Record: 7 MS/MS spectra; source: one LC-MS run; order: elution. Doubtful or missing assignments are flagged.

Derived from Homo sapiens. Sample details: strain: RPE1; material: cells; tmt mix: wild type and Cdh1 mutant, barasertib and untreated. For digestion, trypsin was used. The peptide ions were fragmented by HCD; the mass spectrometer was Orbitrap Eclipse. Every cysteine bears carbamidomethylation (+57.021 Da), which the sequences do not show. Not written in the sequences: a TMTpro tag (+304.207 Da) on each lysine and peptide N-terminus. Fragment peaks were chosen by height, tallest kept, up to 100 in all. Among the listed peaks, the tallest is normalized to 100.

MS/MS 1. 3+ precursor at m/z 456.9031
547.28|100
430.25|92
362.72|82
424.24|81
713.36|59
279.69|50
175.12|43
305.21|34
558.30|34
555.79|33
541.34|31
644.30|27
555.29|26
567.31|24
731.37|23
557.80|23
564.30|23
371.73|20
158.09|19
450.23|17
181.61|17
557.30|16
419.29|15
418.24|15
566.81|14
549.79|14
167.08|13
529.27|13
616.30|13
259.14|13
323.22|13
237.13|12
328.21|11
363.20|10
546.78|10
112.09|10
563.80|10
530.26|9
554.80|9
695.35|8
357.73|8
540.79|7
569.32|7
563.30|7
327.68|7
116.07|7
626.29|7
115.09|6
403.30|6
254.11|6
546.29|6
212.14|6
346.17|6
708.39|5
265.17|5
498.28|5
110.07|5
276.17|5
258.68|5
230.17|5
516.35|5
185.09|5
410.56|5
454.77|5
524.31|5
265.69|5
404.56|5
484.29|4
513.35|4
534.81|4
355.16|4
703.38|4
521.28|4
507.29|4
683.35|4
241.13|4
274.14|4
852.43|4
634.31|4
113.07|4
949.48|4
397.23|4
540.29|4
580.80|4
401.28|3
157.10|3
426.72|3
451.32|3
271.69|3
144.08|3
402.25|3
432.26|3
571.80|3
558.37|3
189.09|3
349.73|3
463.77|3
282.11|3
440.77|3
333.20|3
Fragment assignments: 175.12 (y1 +R), 276.17 (y2 +T), 363.20 (y3 +S), 450.23 (y4 +S), 547.28 (y5 +P), 274.14 (y5 2+), 558.37 (b2 +PR), 279.69 (b2 2+), 328.21 (b3 2+ +P), 158.09 (y1-NH3), 259.14 (y2-NH3), 346.17 (y3-NH3), 529.27 (y5-H2O), 530.26 (y5-NH3), 616.30 (y6-H3PO4), 713.36 (y7-H3PO4), 541.34 (b2-NH3), 362.72 (b4-H3PO4 2+), 454.77 (b6-H3PO4 2+), 498.28 (b7-H3PO4 2+), 424.24 (precursor-H3PO4 3+), 157.10 (internal-PS-CO), 167.08 (internal-PS-H2O), 185.09 (internal-PS), 189.09 (internal-ST), 112.09 (R-NH3 immonium), 305.21 (cleaved tag)
Leading candidate: PRPS(ph)PSSTR 99%
PTMs: phosphorylation on S4
Theoretical neutral mass: 1367.6883 Da
Order not shown by the fragments: P1-R2

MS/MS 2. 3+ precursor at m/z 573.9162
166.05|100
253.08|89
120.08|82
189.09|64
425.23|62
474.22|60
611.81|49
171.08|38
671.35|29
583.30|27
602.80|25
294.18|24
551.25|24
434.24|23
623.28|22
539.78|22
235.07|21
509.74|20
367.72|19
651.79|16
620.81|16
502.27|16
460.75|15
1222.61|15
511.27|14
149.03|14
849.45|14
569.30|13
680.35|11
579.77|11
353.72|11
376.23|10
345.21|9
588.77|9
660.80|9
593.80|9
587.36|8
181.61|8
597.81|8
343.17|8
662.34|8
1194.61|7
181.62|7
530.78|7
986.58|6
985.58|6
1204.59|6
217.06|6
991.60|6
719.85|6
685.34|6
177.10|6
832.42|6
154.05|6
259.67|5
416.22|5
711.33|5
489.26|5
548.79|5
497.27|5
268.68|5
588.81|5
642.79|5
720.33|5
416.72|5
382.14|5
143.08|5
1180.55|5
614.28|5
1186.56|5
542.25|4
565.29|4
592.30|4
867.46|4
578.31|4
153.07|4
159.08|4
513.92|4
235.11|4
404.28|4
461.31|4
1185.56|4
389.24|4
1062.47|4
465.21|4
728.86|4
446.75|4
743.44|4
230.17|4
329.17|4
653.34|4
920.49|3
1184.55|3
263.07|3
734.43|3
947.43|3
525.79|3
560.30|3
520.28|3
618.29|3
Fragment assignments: 166.05 (y1 +M(ox)), 253.08 (y2 +S), 461.31 (b1 +R), 259.67 (b2 2+ +G), 343.17 (b3 2+ +S(ph)), 947.43 (b5 +FD), 474.22 (b5 2+), 509.74 (b6 2+ +A), 588.77 (b8 2+ +TG), 660.80 (b10 2+ +SG), 189.09 (y2-CH4SO), 235.07 (y2-H2O), 382.14 (y3-H2O), 587.36 (b3-H3PO4), 294.18 (b3-H3PO4 2+), 734.43 (b4-H3PO4), 367.72 (b4-H3PO4 2+), 849.45 (b5-H3PO4), 425.23 (b5-H3PO4 2+), 465.21 (b5-H2O 2+), 920.49 (b6-H3PO4), 460.75 (b6-H3PO4 2+), 511.27 (b7-H3PO4 2+), 551.25 (b7-H2O 2+), 539.78 (b8-H3PO4 2+), 579.77 (b8-H2O 2+), 583.30 (b9-H3PO4 2+), 623.28 (b9-H2O 2+), 1222.61 (b10-H3PO4), 611.81 (b10-H3PO4 2+), 651.79 (b10-H2O 2+), 728.86 (b12-H3PO4 2+), 159.08 (internal-TG), 235.11 (internal-FS), 120.08 (F immonium)
Leading candidate: RGS(ph)FDATGSGFSM(ox) 99%
PTMs: phosphorylation on S3 and oxidation on M13
Theoretical neutral mass: 1718.7296 Da
Order not shown by the fragments: F4-D5, T7-G8, S9-G10

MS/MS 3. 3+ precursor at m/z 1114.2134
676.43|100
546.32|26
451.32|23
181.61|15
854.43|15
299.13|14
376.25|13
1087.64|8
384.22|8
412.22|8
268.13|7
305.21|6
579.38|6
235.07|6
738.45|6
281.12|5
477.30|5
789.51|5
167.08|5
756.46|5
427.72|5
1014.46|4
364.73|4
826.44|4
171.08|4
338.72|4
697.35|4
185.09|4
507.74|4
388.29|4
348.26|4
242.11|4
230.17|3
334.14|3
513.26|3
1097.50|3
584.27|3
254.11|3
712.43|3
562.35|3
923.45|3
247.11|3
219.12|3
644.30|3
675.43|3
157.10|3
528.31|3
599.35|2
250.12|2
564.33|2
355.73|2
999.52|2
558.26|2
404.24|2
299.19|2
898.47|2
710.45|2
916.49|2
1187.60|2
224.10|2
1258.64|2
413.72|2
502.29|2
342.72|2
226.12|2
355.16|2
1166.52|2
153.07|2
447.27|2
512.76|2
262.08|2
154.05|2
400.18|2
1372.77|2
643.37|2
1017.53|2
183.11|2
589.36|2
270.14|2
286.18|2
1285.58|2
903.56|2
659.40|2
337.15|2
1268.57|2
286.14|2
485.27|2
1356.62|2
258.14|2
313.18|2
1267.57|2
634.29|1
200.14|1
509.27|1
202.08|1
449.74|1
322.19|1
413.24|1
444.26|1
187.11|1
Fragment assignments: 451.32 (y1 +K), 579.38 (y2 +Q), 676.43 (y3 +P), 338.72 (y3 2+), 789.51 (y4 +I), 903.56 (y5 +N), 1087.64 (y7 +PS), 1372.77 (y10 +PST), 376.25 (b1 +A), 477.30 (b2 +T), 644.30 (b3 +S(ph)), 854.43 (b5 +PL), 1014.46 (b6 +C), 562.35 (y2-NH3), 659.40 (y3-NH3), 546.32 (b3-H3PO4), 643.37 (b4-H3PO4), 756.46 (b5-H3PO4), 916.49 (b6-H3PO4), 1017.53 (b7-H3PO4), 1097.50 (b7-H2O), 1285.58 (b9-H2O), 1356.62 (b10-H2O), 348.26 (a1), 826.44 (a5), 157.10 (internal-SP-CO), 167.08 (internal-SP-H2O), 185.09 (internal-SP), 187.11 (internal-VS), 202.08 (internal-SN), 219.12 (internal-M(ox)V-CO), 226.12 (internal-PQ), 235.07 (internal-SM(ox)), 247.11 (internal-M(ox)V), 262.08 (internal-CT), 268.13 (internal-PST-H2O), 281.12 (internal-PSN-H2O), 286.14 (internal-PST), 299.13 (internal-PSN), 334.14 (internal-SM(ox)V), 400.18 (internal-TPSN), 412.22 (internal-PSNI), 509.27 (internal-PSNIP), 584.27 (internal-PSTPSN), 305.21 (cleaved tag)
Leading candidate: ATS(ph)PLCTSTASM(ox)VSSSPSTPSNIPQK 99%
PTMs: phosphorylation on S3 and oxidation on M12
Theoretical neutral mass: 3339.6225 Da
Order not shown by the fragments: P4-L5, T7-S16, P17-T19, P20-S21

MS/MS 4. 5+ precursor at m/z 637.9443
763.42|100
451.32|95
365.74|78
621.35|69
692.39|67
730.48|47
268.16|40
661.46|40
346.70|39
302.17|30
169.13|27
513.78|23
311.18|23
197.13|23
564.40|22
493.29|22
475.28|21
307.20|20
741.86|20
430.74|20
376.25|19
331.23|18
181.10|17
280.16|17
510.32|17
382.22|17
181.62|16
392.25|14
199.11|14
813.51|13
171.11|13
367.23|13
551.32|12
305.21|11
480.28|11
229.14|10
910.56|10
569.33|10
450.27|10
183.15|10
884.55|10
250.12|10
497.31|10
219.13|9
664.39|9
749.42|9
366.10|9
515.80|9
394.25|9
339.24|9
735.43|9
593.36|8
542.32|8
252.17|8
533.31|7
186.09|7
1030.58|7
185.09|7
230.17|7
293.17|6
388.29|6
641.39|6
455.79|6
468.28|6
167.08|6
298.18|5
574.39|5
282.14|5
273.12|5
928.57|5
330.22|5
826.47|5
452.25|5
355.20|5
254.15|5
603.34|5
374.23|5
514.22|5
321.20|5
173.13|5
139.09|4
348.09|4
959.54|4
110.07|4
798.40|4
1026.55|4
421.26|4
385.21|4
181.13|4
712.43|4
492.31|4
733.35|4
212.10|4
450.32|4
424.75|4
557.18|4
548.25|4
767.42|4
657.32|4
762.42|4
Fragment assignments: 451.32 (y1 +K), 564.40 (y2 +I), 661.46 (y3 +P), 331.23 (y3 2+), 1026.55 (y6 +PTS(ph)), 513.78 (y6 2+), 392.25 (b1 +S), 493.29 (b2 +T), 621.35 (b3 +Q), 692.39 (b4 +A), 763.42 (b5 +A), 959.54 (b7 +PV), 1030.58 (b8 +A), 730.48 (y4-H3PO4), 365.74 (y4-H3PO4 2+), 928.57 (y6-H3PO4), 475.28 (b2-H2O), 603.34 (b3-H2O), 593.36 (a3), 664.39 (a4), 735.43 (a5), 169.13 (internal-PV-CO), 171.11 (internal-VA), 181.10 (internal-TP-H2O), 186.09 (internal-GQ), 197.13 (internal-PV), 199.11 (internal-TP), 268.16 (internal-APV), 273.12 (internal-SGQ), 280.16 (internal-PTV-H2O), 298.18 (internal-PTV), 348.09 (internal-PTS(ph)-H2O), 366.10 (internal-PTS(ph)), 367.23 (internal-PVAV), 385.21 (internal-PTVS), 468.28 (internal-PVAVT), 569.33 (internal-PVAVTT), 305.21 (cleaved tag)
Leading candidate: STQAAPVAVTTPTVSSGQATPTS(ph)PIK 90%
PTMs: phosphorylation on S23
Theoretical neutral mass: 3184.6878 Da
Order not shown by the fragments: P6-V7, V9-T20, P21-S23

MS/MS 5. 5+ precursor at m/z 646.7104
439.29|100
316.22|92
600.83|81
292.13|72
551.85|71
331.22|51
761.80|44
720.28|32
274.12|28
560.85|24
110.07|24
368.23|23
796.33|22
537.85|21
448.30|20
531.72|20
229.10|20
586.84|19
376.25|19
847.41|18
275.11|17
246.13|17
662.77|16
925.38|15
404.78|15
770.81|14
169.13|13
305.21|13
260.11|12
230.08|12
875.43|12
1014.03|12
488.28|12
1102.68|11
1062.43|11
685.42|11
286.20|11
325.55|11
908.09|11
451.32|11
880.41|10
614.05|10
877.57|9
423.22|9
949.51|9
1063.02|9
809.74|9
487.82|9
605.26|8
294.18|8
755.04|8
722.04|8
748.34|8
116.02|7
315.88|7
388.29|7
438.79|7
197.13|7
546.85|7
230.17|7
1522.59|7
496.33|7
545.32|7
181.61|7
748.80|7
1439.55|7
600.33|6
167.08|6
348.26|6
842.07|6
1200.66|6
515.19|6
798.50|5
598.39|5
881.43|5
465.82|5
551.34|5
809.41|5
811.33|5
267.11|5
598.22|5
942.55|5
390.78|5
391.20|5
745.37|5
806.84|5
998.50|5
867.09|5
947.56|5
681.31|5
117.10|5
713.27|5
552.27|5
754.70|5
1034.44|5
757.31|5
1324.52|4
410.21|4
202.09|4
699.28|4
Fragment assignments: 292.13 (y2 +CL), 391.20 (y3 +V), 376.25 (b1 +A), 404.78 (b2 2+ +K), 488.28 (b3 2+ +S(ph)), 1200.66 (b5 +PQ), 600.83 (b5 2+), 998.50 (b12 2+), 1063.02 (b13 2+ +E), 754.70 (b14 3+ +H), 842.07 (b16 3+ +FD), 880.41 (b17 3+ +D), 274.12 (y2-H2O), 877.57 (b3-H3PO4), 439.29 (b3-H3PO4 2+), 487.82 (b4-H3PO4 2+), 1102.68 (b5-H3PO4), 551.85 (b5-H3PO4 2+), 949.51 (b12-H3PO4 2+), 1014.03 (b13-H3PO4 2+), 348.26 (a1), 294.18 (internal-PPV), 423.22 (internal-PPVE), 515.19 (internal-HFDD), 552.27 (internal-PPVEE), 681.31 (internal-PPVEEE), 699.28 (internal-PVEEED), 110.07 (H immonium), 305.21 (cleaved tag), 755.04 (b14 3+ iso1)
Leading candidate: AKS(ph)PQPPVEEEDEHFDDTVVCL 99%
PTMs: phosphorylation on S3
Theoretical neutral mass: 3228.5183 Da
Order not shown by the fragments: P4-Q5, P6-D12, F15-D16, T18-V19, C21-L22

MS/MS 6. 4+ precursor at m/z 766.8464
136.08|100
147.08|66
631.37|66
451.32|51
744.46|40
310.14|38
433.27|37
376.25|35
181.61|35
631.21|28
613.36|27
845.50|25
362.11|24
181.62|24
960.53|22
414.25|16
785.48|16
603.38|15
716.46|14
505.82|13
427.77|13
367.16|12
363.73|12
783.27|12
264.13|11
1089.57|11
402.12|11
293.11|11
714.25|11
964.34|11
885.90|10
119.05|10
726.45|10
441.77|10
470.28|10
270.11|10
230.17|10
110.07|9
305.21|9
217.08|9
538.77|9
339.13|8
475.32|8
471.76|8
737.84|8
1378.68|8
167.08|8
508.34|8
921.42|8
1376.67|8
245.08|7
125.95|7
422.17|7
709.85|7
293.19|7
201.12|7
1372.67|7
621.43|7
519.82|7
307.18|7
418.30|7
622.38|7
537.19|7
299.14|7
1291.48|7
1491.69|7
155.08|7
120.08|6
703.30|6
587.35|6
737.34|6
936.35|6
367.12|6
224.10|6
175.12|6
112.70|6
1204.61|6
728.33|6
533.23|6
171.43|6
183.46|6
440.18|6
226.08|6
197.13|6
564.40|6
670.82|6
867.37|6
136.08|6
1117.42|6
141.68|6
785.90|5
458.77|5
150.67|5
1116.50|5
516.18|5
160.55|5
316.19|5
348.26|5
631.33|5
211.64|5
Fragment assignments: 147.08 (y1 +Q), 310.14 (y2 +Y), 1291.48 (y11), 376.25 (b1 +A), 433.27 (b2 +G), 631.37 (b4 +PT), 744.46 (b5 +L), 845.50 (b6 +T), 960.53 (b7 +D), 1089.57 (b8 +E), 293.11 (y2-NH3), 613.36 (b4-H2O), 726.45 (b5-H2O), 348.26 (a1), 603.38 (a4), 716.46 (a5), 270.11 (internal-PGD), 362.11 (internal-PPS(ph)), 402.12 (internal-NGDD), 516.18 (internal-PPS(ph)PG), 631.21 (internal-PPS(ph)PGD), 136.08 (Y immonium), 305.21 (cleaved tag)
Leading candidate: AGPTLTDENGDDLGLPPS(ph)PGDTSYYQ 50% / AGPTLTDENGDDLGLPPSPGDTS(ph)YYQ 20% / AGPTLTDENGDDLGLPPSPGDT(ph)SYYQ 10% / AGPTLTDENGDDLGLPPSPGDTSY(ph)YQ 5%

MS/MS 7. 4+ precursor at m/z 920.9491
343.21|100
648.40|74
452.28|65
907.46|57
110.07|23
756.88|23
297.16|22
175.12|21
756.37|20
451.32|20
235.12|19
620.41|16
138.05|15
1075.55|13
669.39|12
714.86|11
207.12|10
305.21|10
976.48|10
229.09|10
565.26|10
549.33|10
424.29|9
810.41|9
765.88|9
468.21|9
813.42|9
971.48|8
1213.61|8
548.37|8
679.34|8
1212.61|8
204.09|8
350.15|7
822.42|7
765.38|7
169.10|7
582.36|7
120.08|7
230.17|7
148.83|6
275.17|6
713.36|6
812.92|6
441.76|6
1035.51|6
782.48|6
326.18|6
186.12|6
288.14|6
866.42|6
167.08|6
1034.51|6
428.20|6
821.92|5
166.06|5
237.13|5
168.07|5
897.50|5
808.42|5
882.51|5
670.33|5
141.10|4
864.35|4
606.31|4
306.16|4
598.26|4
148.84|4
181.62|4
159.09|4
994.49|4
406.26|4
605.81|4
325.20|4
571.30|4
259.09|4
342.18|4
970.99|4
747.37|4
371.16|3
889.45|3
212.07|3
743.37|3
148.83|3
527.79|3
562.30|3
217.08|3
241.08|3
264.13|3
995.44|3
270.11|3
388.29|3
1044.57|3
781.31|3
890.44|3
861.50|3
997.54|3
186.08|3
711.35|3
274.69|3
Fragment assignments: 175.12 (y1 +R), 343.21 (y3 +PA), 713.36 (y7), 810.41 (y8 +P), 907.46 (y9 +P), 994.49 (y10 +S), 452.28 (b1 +F), 549.33 (b2 +P), 648.40 (b3 +V), 882.51 (b5 +PH), 441.76 (b5 2+), 997.54 (b6 +N(deam)), 527.79 (b7 2+ +G), 325.20 (y3-H2O), 326.18 (y3-NH3), 889.45 (y9-H2O), 890.44 (y9-NH3), 976.48 (y10-H2O), 1075.55 (y11-H2O), 1212.61 (y12-H2O), 970.99 (y19-H2O 2+), 971.48 (y19-NH3 2+), 562.30 (b8-H3PO4 2+), 605.81 (b9-H3PO4 2+), 670.33 (b10-H3PO4 2+), 756.37 (b12-H3PO4 2+), 812.92 (b13-H3PO4 2+), 424.29 (a1), 620.41 (a3), 141.10 (internal-PA-CO), 169.10 (internal-PA), 207.12 (internal-PH-CO), 217.08 (internal-SE), 235.12 (internal-PH), 237.13 (internal-HV), 297.16 (internal-PAQ), 350.15 (internal-PHN(deam)), 371.16 (internal-PSAD), 428.20 (internal-PAQM), 468.21 (internal-PPSAD), 565.26 (internal-PPPSAD), 110.07 (H immonium), 120.08 (F immonium), 305.21 (cleaved tag), 606.31 (b9-H3PO4 2+ iso1), 756.88 (b12-H3PO4 2+ iso1), 813.42 (b13-H3PO4 2+ iso1), 1213.61 (y12-H2O iso1)
Leading candidate: FPVPHN(deam)GS(ph)SEATLPAQMSTLHVSPPPSADPAR 90%
PTMs: deamidation on N6 and phosphorylation on S8
Theoretical neutral mass: 3679.7667 Da
Order not shown by the fragments: P4-H5, S8-V22, P26-D29, P30-A31